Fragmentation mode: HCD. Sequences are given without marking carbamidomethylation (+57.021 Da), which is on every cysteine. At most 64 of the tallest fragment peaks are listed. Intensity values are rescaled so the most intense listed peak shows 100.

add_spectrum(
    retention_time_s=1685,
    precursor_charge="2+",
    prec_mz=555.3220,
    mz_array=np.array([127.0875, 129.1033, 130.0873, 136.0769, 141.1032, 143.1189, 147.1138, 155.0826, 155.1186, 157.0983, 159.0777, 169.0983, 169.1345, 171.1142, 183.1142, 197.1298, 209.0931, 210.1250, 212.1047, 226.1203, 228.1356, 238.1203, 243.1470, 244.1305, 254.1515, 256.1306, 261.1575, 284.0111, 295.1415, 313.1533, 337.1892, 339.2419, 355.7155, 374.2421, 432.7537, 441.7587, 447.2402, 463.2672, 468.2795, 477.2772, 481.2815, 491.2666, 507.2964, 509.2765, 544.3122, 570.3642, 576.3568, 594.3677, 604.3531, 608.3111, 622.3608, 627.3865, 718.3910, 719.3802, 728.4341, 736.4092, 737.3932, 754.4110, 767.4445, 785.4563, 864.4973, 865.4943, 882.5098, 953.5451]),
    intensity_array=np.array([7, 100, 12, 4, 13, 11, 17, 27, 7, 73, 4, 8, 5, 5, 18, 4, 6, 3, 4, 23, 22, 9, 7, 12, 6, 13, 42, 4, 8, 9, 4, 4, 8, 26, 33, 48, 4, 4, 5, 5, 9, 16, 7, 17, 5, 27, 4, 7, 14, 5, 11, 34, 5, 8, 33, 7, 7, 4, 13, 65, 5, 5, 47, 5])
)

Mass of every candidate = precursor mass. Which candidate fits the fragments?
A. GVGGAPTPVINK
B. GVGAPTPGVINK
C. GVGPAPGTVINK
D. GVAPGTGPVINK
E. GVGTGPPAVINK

The answer is D, GVAPGTGPVINK. Looking at matched b and y ions, we get 8 for A, 9 for B, 8 for C, 14 for D and 7 for E.

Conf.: near certain, 99%
Annotated peaks:
PG-CO internal: 127.0875
a2: 129.1033
y1-NH3: 130.0873
AP-CO internal: 141.1032
VA-CO internal: 143.1189
y1: 147.1138
PG internal: 155.0826
b2: 157.0983
GT internal: 159.0777
AP internal: 169.0983
PV-CO internal: 169.1345
VA internal: 171.1142
PV internal: 197.1298
b3-H2O: 210.1250
APG internal: 226.1203
b3: 228.1356
PGT-H2O internal: 238.1203
y2-H2O: 243.1470
y2-NH3: 244.1305
GPV internal: 254.1515
PGT internal: 256.1306
y2: 261.1575
PGTG internal: 313.1533
y7-H2O++: 355.7155
y3: 374.2421
y9-H2O++: 432.7537
y9++: 441.7587
y10++: 477.2772
PGTGPV internal: 509.2765
y5: 570.3642
y6: 627.3865
b9-H2O: 718.3910
y7: 728.4341
b9: 736.4092
y8-H2O: 767.4445
y8: 785.4563
y9-H2O: 864.4973
y9-H2O 13C: 865.4943
y9: 882.5098
y10: 953.5451